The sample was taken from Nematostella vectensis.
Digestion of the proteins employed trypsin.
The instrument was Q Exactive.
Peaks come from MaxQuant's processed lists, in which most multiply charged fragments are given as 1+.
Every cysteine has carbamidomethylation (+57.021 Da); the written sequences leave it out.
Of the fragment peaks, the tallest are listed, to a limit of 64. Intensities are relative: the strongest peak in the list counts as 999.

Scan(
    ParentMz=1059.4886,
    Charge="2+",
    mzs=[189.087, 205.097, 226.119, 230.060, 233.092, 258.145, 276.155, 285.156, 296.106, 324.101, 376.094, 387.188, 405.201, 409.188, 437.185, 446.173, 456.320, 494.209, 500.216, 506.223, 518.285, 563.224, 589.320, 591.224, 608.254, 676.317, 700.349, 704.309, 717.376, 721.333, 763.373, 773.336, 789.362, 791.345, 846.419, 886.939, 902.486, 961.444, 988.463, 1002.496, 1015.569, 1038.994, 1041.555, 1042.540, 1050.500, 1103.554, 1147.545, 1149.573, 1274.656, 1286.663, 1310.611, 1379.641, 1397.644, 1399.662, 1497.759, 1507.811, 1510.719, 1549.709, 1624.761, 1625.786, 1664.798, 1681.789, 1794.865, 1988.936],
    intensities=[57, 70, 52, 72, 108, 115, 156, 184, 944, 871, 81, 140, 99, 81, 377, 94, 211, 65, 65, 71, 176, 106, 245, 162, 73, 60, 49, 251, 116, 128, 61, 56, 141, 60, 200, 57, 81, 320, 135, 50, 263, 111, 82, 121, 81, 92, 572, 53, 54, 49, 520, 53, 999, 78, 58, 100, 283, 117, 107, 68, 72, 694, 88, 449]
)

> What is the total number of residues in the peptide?
Number of residues: 18.

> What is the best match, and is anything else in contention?
CYIGNLSYSVDEQALEEK
Conf.: 0.99
Lower-ranked matches: -

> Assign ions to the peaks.
  258.145 y2-H2O+
  276.155 y2+
  285.156 int(IGN)
  296.106 a2+
  324.101 b2+
  387.188 y3-H2O+
  405.201 y3+
  409.188 a3+
  437.185 b3+
  494.209 b4+
  518.285 y4+
  589.320 y5+
  591.224 b5-NH3+
  608.254 b5+
  700.349 y6-NH3+
  704.309 b6-NH3+
  717.376 y6+
  721.333 b6+
  791.345 b7-NH3+
  846.419 y7+
  961.444 y8+
  1147.545 y10+
  1310.611 y11+
  1379.641 y12-H2O+
  1397.644 y12+
  1510.719 y13+
  1624.761 y14+
  1681.789 y15+
  1794.865 y16+

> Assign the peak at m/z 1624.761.
For m/z 1624.761, the assignment is y14+: the last 14 residues (NLSYSVDEQALEEK), charge 1+.

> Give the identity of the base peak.
m/z 1397.644 corresponds to y12+, i.e. the last 12 residues (SYSVDEQALEEK), charge 1+.

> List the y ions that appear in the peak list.
y2, y3, y4, y5, y6, y7, y8, y10, y11, y12, y13, y14, y15 and y16.